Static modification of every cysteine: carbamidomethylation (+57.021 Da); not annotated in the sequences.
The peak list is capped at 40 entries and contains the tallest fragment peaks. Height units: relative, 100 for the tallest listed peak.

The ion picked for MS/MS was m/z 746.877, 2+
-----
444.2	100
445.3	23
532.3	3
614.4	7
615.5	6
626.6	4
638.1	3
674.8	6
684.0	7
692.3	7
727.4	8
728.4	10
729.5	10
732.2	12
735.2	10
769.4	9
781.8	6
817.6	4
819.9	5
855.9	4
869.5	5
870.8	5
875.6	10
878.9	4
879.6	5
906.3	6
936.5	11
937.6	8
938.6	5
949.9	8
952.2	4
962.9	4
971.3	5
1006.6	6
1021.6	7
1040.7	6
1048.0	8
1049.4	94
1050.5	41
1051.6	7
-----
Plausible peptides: unassigned
Observed mass: 1491.739 Da

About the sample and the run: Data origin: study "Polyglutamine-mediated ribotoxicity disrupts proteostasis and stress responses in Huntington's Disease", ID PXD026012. Species listed for the study: Homo sapiens and Mus musculus. The protease used was trypsin. Low-resolution MS/MS; allow 0.5 m/z on fragment masses.